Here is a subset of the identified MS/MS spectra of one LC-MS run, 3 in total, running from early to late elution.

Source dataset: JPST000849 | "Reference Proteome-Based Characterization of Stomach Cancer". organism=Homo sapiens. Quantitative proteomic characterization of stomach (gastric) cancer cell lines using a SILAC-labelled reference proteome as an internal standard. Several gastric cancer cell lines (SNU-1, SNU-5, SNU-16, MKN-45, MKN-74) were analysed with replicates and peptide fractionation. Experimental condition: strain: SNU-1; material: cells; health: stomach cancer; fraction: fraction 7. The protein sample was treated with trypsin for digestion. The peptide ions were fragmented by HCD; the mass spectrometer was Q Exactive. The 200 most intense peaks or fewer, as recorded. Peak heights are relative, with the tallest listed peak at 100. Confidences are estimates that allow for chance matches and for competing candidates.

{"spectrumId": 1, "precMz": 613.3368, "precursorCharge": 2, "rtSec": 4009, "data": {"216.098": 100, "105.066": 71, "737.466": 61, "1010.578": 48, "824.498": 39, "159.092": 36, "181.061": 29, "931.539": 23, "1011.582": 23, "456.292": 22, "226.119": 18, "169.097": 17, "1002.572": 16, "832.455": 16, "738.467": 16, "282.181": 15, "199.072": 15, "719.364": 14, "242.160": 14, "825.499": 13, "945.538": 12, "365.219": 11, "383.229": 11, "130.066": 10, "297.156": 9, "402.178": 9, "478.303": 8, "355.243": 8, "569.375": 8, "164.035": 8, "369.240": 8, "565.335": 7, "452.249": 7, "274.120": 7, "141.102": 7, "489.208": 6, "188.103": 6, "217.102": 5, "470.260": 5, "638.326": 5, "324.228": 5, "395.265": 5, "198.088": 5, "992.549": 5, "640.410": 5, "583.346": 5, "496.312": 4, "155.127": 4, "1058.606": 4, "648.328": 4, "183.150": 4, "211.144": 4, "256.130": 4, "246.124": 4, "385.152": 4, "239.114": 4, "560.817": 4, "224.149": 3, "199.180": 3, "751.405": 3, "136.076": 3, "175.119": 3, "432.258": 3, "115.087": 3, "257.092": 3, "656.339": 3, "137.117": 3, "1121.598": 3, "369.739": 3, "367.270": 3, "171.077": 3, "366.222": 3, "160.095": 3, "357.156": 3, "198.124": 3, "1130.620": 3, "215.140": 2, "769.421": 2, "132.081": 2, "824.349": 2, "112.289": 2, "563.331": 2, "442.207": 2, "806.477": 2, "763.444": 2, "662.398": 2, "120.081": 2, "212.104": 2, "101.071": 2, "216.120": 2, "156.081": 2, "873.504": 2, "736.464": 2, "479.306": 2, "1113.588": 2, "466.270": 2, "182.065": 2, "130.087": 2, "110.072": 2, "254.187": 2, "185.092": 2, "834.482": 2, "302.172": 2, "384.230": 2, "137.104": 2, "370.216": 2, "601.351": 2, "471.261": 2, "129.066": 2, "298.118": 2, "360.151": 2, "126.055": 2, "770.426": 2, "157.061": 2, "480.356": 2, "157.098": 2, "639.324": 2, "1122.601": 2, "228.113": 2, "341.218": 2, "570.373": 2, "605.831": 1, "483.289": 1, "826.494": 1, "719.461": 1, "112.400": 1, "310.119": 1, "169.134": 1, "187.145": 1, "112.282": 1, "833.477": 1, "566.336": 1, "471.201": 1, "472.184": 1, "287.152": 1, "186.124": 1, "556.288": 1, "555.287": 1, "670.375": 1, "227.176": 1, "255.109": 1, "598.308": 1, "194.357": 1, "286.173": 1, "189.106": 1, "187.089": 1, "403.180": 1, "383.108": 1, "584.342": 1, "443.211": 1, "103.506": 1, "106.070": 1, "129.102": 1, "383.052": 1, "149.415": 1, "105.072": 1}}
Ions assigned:
m/z 101.071: Imm-Q
m/z 137.117: y(1)-H2O
m/z 141.102: internal PA-CO
m/z 155.127: y(1)
m/z 157.098: internal SP-CO
m/z 159.092: Imm-W
m/z 160.095: Imm-W 13C
m/z 169.097: internal PA
m/z 185.092: internal SP
m/z 187.145: internal LT-CO
m/z 188.103: a(2)
m/z 189.106: a(2) 13C
m/z 198.088: b(2)-H2O
m/z 199.072: b(2)-NH3
m/z 215.140: internal LT
m/z 216.098: b(2)
m/z 217.102: b(2) 13C
m/z 224.149: y(2)-H2O
m/z 242.160: y(2)
m/z 246.124: internal WS-CO
m/z 256.130: internal SPA
m/z 274.120: internal WS
m/z 282.181: internal PAL
m/z 302.172: internal TIS
m/z 355.243: y(3)
m/z 369.240: y(7)++
m/z 369.739: y(7)++ 13C
m/z 383.229: internal PALT
m/z 384.230: internal PALT 13C
m/z 385.152: b(3)-NH3
m/z 402.178: b(3)
m/z 403.180: b(3) 13C
m/z 442.207: internal WSPA
m/z 443.211: internal WSPA 13C
m/z 456.292: y(4)
m/z 471.201: b(4)-H2O
m/z 472.184: b(4)-NH3
m/z 489.208: b(4)
m/z 496.312: internal PALTI
m/z 560.817: y(10)-H2O++
m/z 569.375: y(5)
m/z 570.373: y(5) 13C
m/z 583.346: internal PALTIS
m/z 640.410: y(6)
m/z 719.461: y(7)-H2O
m/z 737.466: y(7)
m/z 738.467: y(7) 13C
m/z 824.498: y(8)
m/z 825.499: y(8) 13C
m/z 1010.578: y(9)
m/z 1011.582: y(9) 13C
Hits:
  SQWSPALTISK[Label:13C(6)15N(2)] [almost certain, 99%]
Cleavages seen: 9 of 10

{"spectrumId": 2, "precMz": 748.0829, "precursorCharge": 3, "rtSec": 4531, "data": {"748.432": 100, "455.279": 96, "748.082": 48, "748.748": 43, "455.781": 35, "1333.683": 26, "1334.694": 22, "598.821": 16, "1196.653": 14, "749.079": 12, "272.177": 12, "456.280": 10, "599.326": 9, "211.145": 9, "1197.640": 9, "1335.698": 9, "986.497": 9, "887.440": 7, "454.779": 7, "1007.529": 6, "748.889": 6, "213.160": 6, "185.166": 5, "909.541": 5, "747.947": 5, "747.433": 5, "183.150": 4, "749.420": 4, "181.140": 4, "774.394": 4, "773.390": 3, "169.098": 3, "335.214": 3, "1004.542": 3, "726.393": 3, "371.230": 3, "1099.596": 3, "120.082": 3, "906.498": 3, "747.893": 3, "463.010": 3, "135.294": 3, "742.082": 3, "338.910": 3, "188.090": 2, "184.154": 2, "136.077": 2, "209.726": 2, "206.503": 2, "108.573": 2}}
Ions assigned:
m/z 169.098: internal PA
m/z 181.140: y(1)
m/z 185.166: a(2)
m/z 213.160: b(2)
m/z 335.214: y(3)
m/z 371.230: y(6)++
m/z 455.279: y(8)++
m/z 455.781: y(8)++ 13C
m/z 456.280: y(8)++ 13C2
m/z 742.082: precursor-H2O+++
m/z 748.082: precursor+++
m/z 909.541: y(8)
m/z 1004.542: b(9)
m/z 1333.683: b(12)
m/z 1334.694: b(12) 13C
m/z 1335.698: b(12) 13C2
Hits:
  VLMATNR[Label:13C(6)]PDTLDPALMR[Label:13C(6)]PGR[Label:13C(6)] [highly likely, 90%]
Cleavages seen: 6 of 19

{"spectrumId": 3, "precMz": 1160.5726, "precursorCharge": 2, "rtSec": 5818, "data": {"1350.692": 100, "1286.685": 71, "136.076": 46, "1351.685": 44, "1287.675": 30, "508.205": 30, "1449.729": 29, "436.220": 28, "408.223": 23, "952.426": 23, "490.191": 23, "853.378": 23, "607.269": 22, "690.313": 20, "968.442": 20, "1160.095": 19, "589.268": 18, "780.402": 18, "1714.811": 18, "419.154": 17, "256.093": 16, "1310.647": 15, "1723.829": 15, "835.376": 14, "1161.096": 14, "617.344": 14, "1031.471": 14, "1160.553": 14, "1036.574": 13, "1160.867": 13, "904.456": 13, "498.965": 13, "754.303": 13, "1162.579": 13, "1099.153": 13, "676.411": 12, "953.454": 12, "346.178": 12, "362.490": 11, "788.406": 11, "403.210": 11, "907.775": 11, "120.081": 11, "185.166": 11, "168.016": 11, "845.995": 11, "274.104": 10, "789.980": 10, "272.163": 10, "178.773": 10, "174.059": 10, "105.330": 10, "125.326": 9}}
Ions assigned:
m/z 136.076: Imm-Y
m/z 256.093: b(3)-H2O
m/z 272.163: internal AVT
m/z 274.104: b(3)
m/z 403.210: y(3)
m/z 419.154: b(4)-H2O
m/z 490.191: b(5)-H2O
m/z 508.205: b(5)
m/z 589.268: b(6)-H2O
m/z 607.269: b(6)
m/z 617.344: y(5)
m/z 690.313: b(7)-H2O
m/z 780.402: y(6)
m/z 853.378: b(8)-H2O
m/z 952.426: b(9)-H2O
m/z 1162.579: b(11)-H2O
m/z 1286.685: y(12)-CH4SO
m/z 1350.692: y(12)
m/z 1351.685: y(12) 13C
Hits:
  DGTYAVTYVPLTAGMYTLTM[Oxidation]K[Label:13C(6)15N(2)] [highly likely, 90%]
Cleavages seen: 7 of 20